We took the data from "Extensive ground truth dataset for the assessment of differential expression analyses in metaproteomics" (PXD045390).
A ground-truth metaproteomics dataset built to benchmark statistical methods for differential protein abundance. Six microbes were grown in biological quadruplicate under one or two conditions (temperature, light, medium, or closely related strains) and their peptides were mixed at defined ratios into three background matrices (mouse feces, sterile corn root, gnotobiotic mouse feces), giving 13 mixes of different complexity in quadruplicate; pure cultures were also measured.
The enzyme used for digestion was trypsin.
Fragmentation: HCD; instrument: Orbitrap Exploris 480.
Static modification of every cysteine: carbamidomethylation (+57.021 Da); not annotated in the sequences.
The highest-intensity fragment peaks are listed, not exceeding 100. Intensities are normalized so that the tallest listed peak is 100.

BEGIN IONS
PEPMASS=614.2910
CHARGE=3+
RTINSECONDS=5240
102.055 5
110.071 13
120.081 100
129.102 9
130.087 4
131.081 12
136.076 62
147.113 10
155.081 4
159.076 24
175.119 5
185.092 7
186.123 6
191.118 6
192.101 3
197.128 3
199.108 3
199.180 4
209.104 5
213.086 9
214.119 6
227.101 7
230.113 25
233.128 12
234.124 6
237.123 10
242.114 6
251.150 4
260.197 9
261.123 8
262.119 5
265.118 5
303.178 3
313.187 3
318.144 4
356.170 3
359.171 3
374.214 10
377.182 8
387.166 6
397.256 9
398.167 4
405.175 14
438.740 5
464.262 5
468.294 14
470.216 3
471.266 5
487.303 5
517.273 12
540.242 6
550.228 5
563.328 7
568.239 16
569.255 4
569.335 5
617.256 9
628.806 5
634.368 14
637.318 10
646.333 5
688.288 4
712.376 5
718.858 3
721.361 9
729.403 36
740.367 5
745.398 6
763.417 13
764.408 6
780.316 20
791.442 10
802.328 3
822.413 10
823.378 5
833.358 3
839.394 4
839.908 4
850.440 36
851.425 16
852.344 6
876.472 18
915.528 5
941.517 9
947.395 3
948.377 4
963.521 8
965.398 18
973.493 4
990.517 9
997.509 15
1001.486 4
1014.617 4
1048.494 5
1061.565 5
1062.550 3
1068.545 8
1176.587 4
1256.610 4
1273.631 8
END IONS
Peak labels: 147.11: y1+; 260.20: y2+; 397.26: y3+; 468.29: y4+; 729.40: y6+; 876.47: y7+; 438.74: y7++; 990.52: y8+; 1061.57: y9+; 1176.59: y10+; 1273.63: y11+; 637.32: y11++; 718.86: y12++; 839.39: y15++; 261.12: b2+; 318.14: b3+; 405.18: b4+; 568.24: b5+; 780.32: b7+; 965.40: b9+; 129.10: y1-H2O+; 130.09: y1-NH3+; 712.38: y6-NH3+; 973.49: y8-NH3+; 1256.61: y11-NH3+; 628.81: y11-NH3++; 387.17: b4-H2O+; 550.23: b5-H2O+; 947.40: b9-H2O+; 948.38: b9-NH3+; 233.13: a2+; 540.24: a5+; 155.08: internal PG; 185.09: internal PD-CO; 209.10: internal AH; 213.09: internal PD; 234.12: internal NF-CO; 242.11: internal PGS; 251.15: internal HL; 262.12: internal NF; 356.17: internal FAH; 398.17: internal PDAN; 470.22: internal NFAH; 617.26: internal PGSYPD; 110.07: H immonium; 120.08: F immonium; 136.08: Y immonium
Sequences that fit:
1. YPGSYPDANFNFAHLK: very high, 99%
Formula: C87H117N21O24 | Share of listed intensity explained: 57% | Cleavages seen: 14 of 15 | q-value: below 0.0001
Likely interfering peptide: SAAFSEFLAQR/2 at m/z 613.81, with 159.08: b2+; 175.12: y1+; 230.11: b3+; 303.18: y2+; 374.21: y3+; 377.18: b4+; 634.37: y5+; 850.44: y7+; 997.51: y8+; 1068.55: y9+